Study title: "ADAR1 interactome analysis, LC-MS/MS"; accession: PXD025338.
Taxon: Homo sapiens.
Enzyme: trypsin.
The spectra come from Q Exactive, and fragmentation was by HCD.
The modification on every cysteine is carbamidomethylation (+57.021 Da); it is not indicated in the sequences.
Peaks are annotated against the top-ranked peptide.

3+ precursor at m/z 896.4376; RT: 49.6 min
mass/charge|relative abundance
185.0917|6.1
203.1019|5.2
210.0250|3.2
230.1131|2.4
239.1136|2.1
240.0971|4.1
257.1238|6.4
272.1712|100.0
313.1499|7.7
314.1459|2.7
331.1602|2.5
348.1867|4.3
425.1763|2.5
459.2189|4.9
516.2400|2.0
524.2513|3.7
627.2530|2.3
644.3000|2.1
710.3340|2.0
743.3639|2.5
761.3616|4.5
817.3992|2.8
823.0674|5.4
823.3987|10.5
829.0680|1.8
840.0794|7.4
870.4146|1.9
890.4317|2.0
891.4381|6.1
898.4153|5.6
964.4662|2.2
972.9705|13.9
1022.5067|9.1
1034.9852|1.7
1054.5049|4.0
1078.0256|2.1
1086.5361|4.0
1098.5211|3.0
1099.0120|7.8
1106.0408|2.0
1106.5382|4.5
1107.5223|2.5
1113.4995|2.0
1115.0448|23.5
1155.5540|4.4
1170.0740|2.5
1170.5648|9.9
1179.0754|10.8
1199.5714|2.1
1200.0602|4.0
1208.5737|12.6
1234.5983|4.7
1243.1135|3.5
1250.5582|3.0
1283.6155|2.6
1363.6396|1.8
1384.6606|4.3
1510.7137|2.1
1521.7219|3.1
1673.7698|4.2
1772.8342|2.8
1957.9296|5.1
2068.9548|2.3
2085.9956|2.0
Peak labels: 185.0917: b2-18, 203.1019: b2, 230.1131: internal-TQ, 239.1136: internal-HT, 257.1238: internal-QQ, 272.1712: y2, 313.1499: b3-18, 314.1459: internal-QQG, 331.1602: b3, 459.2189: b4, 516.2400: b5, 524.2513: y4, 644.3000: b6, 710.3340: y5, 743.3639: b7, 761.3616: y13^2, 817.3992: b14^2, 829.0680: y21^3, 890.4317: p-18^3, 891.4381: y15^2, 898.4153: y7, 964.4662: y16-17^2, 972.9705: y16^2, 1022.5067: y17^2, 1054.5049: y9, 1078.0256: y18-17^2, 1086.5361: y18^2, 1106.0408: y19-18^2, 1106.5382: y19-17^2, 1115.0448: y19^2, 1155.5540: y10, 1170.0740: y20-18^2, 1170.5648: y20-17^2, 1179.0754: y20^2, 1199.5714: b21-18^2, 1200.0602: b21-17^2, 1208.5737: b21^2, 1234.5983: y21-17^2, 1243.1135: y21^2, 1283.6155: y11, 1384.6606: y12, 1521.7219: y13
Suggested sequence: TTQQGQVYFLHTQTGVSTWHDPR
Est. probability: 0.99
Modified residues: none; Formula: C119H175N35O37; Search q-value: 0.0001; Neutral mass: 2686.291 Da